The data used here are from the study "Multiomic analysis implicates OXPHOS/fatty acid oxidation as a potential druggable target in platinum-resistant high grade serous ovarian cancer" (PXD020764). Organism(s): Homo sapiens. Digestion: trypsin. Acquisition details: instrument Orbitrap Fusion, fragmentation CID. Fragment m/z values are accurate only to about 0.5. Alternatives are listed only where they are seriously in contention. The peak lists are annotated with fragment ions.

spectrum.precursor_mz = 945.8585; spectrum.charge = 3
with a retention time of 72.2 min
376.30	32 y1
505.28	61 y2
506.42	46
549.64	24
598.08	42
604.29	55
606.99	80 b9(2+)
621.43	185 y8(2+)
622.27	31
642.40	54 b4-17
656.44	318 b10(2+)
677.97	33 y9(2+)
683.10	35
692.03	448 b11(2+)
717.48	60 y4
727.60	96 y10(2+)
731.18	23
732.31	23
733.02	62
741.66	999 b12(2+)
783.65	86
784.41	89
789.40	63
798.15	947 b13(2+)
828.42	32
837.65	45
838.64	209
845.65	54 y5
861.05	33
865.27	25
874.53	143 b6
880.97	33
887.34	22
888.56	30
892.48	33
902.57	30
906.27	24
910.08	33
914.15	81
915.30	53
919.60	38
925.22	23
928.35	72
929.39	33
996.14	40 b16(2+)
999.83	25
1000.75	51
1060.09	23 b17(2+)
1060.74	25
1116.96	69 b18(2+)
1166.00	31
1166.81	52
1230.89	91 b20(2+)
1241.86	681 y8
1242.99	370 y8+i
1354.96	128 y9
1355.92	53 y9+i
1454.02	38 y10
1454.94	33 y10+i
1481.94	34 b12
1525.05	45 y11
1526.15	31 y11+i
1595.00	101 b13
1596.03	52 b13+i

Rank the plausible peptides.
1) [+229.1629]-AETQNTHSNVAVIPEK[+42.0106]QLVEK[+229.1629] - firm, 99%